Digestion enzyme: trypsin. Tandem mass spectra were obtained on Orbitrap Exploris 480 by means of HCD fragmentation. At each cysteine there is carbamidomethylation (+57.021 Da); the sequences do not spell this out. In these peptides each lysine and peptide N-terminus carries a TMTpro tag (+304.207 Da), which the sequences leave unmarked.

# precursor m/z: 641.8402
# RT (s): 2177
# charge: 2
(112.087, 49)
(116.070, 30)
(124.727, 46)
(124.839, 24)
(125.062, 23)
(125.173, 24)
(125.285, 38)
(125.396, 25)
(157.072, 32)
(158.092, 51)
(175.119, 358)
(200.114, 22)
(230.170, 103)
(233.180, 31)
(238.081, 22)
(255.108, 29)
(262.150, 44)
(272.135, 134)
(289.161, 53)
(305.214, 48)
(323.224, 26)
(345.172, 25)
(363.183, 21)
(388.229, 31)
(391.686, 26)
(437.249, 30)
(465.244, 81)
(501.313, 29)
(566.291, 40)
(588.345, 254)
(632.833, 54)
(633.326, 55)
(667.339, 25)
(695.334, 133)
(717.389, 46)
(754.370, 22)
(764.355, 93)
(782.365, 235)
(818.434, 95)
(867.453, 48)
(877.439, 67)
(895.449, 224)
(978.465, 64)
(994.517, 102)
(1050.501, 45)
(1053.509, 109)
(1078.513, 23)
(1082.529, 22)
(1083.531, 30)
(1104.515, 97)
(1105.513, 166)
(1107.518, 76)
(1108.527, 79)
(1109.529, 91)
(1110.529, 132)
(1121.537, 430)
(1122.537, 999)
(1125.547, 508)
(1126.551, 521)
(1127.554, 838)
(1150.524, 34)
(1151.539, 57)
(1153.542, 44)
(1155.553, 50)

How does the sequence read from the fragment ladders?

The uncharged mass of the precursor at m/z 641.8402 (2+) is 1281.666 Da.

y-ion series, C-terminus onward, starting at 19.018 (water plus a proton):
y1 175.119: +156.101 = R
y2 289.161: +114.042 = N
y3 388.229: +99.068 = V
y4 501.313: +113.084 = L/I
y5 588.345: +87.032 = S
y6 717.389: +129.044 = E
y7 818.434: +101.045 = T
From: last y ion; to: whole peptide (MH+); difference: 464.24 = C(+57.02) with the terminal +304.21

The b ladder begins at 1.007 (a proton) and is read from the N-terminus:
b1 465.244: +464.237 = C(+57.02) with the terminal +304.21
b2 566.291: +101.047 = T
b3 695.334: +129.043 = E
b4 782.365: +87.031 = S
b5 895.449: +113.084 = L/I
b6 994.517: +99.068 = V
MH+ - H2O - last b ion: 270.15 = a gap that fits N + R (order open)

The peptide CTESLVNR is the match, with a theoretical mass of 1281.667 Da. These steps cannot tell L from I.

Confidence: confident, 99%
Fragment matches:
- imm R-NH3, 112.087
- y(1)-NH3+, 158.092
- y(1)+, 175.119
- y(2)-NH3+, 272.135
- y(2)+, 289.161
- cleaved tag, 305.214
- y(3)+, 388.229
- a(1)+, 437.249
- b(1)+, 465.244
- y(4)+, 501.313
- b(2)+, 566.291
- y(5)+, 588.345
- precursor-H2O++, 632.833
- precursor-NH3++, 633.326
- a(3)+, 667.339
- b(3)+, 695.334
- y(6)+, 717.389
- a(4)+, 754.370
- b(4)-H2O+, 764.355
- b(4)+, 782.365
- y(7)+, 818.434
- a(5)+, 867.453
- b(5)-H2O+, 877.439
- b(5)+, 895.449
- b(6)+, 994.517